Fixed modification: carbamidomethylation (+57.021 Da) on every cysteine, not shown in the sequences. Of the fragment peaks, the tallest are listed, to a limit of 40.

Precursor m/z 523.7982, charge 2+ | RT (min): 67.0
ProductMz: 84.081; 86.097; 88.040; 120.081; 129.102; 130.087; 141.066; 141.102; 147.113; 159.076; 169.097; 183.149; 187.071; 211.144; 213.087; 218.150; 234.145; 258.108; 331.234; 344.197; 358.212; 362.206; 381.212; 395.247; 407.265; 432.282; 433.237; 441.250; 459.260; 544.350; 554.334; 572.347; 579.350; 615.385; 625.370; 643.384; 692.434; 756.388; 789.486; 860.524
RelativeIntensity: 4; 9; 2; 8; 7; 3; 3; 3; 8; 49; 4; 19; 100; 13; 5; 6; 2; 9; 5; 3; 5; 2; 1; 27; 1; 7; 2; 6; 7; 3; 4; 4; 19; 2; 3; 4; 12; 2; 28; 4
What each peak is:
147.113  y1 +K
218.150  y2 +A
331.234  y3 +L
432.282  y4 +T
579.350  y5 +F
692.434  y6 +L
789.486  y7 +P
395.247  y7 2+
860.524  y8 +A
187.071  b2 +DA
258.108  b3 +A
129.102  y1-H2O
130.087  y1-NH3
88.040  a1
159.076  a2
141.102  internal-AP-CO
169.097  internal-AP
183.149  internal-PL-CO
211.144  internal-PL
344.197  internal-LFT-H2O
358.212  internal-PLF
362.206  internal-LFT
459.260  internal-PLFT
572.347  internal-PLFTL
643.384  internal-PLFTLA
84.081  K-NH3 immonium
86.097  L/I immonium
120.081  F immonium
Best hit: DAAPLFTLAK (firm, 99%)
Calculated monoisotopic mass: 1045.5808 Da; Error: +1.0 ppm; Share of listed intensity explained: 92%; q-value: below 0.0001; From protein: DofB protein (dofB, Q1D4M7); Location: 134-143; Protein's organism: Myxococcus xanthus; Stretches of unproven order: D1-A2

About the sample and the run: Material from Myxococcus xanthus DK 1622 was analysed. Conditions of this sample: strain: DK1622 derivative. The proteins had been digested by trypsin. Instrument | Q Exactive.